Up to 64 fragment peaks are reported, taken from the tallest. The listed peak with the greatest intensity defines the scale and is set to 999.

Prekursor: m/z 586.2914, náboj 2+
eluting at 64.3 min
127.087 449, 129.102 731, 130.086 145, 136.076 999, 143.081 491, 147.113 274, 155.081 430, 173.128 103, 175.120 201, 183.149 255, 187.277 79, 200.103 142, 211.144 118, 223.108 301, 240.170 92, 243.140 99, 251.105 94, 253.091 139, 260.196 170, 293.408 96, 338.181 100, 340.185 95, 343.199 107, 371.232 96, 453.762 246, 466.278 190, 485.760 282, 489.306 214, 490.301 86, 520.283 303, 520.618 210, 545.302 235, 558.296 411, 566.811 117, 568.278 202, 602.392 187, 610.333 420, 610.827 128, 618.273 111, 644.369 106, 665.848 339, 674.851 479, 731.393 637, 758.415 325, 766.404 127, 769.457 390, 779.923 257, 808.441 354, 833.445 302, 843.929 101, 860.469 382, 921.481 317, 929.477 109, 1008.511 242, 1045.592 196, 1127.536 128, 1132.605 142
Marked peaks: 175.12 is y1; 545.30 is y4; 644.37 is y5; 758.42 is y6; 921.48 is y7; 1008.51 is y8; 251.11 is b2; 223.11 is a2; 136.08 is imm Y
Potential peptides:
#1 YSYNVQELR: 99%
Mods: none | Chemical formula: C52H78N14O17 | Calculated mass: 1170.5669 Da | Cleavages seen: 6 of 8 | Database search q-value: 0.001 | Organism: Mus musculus | Residues the ladder does not order: Q6-L8
Probably mixed in: AAGPLESSGKEEITQLK, 3+, precursor 586.65. Ions: 143.08 is b2; 147.11 is y1; 200.10 is b3; 260.20 is y2; 489.31 is y4; 602.39 is y5; 860.47 is y7; 1045.59 is y9

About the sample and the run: Species: Mus musculus. Digestion enzyme: trypsin. Instrument and fragmentation method: Orbitrap Exploris 480, HCD.